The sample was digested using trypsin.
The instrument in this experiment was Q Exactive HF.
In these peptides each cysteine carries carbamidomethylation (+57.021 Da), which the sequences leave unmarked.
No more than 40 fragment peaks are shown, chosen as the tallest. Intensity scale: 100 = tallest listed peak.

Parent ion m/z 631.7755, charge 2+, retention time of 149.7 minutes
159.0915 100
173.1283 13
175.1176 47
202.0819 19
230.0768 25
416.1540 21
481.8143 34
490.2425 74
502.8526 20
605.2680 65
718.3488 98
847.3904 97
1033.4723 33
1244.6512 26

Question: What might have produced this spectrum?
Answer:
#1 NDWEIDWER, confident, 99%

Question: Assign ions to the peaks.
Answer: y1 = 175.1176; y3 = 490.2425; y4 = 605.2680; y5 = 718.3488; y6 = 847.3904; y7 = 1033.4723; b2 = 230.0768; b3 = 416.1540; a2 = 202.0819; imm. W = 159.0915

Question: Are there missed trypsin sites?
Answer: Count: 0.

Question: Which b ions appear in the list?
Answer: b2 and b3.